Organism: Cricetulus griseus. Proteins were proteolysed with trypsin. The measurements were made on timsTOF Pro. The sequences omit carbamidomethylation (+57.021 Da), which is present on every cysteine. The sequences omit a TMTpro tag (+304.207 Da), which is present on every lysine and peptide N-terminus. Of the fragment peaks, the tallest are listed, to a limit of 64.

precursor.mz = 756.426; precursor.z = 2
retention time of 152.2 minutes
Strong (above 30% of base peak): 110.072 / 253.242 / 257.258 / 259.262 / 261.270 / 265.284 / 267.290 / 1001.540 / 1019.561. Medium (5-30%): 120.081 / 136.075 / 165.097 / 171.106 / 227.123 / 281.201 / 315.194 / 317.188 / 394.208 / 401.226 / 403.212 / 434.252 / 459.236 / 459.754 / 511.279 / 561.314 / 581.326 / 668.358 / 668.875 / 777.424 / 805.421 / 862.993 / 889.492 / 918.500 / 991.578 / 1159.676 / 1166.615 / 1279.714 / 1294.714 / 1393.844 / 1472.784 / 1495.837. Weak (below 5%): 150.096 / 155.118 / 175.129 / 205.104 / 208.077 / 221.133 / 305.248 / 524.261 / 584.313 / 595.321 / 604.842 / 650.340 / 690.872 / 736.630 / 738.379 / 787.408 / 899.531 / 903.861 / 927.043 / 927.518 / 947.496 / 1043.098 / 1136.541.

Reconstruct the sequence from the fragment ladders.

Precursor m/z 756.426 at 2+ works out to 1510.837 Da neutral mass.

The b series goes from the N-terminus, and its starting value is a proton (1.007):
b1 434.252: +433.245 = E with the terminal +304.21
b2 581.326: +147.074 = F
b3 668.358: +87.032 = S
b4 805.421: +137.063 = H
b5 918.500: +113.079 = L/I
b6 1019.561: +101.061 = T
b7 1166.615: +147.054 = F
b8 1279.714: +113.099 = L/I
The last b ion falls 214.12 short of MH+ minus water, which corresponds to maybe L/I + T; order not shown

These singly charged ions give only part of the sequence: EFSHLTFL[214.12]. I and L are not distinguished.

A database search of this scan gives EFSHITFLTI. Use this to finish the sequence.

The gap of 214.12 is TI, calculated 214.132.
Total: 1510.836 Da calculated, 1510.837 Da from the precursor.

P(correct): 0.99
Peak assignments: immonium H 110.072 | immonium F 120.081 | b1 434.252 | b5²⁺ 459.754 | b2 581.326 | b3-H2O 650.340 | b3 668.358 | b9²⁺ 690.872 | a4 777.424 | b4-H2O 787.408 | b4 805.421 | b5 918.500 | b6-H2O 1001.540 | b6 1019.561 | b7 1166.615 | b8 1279.714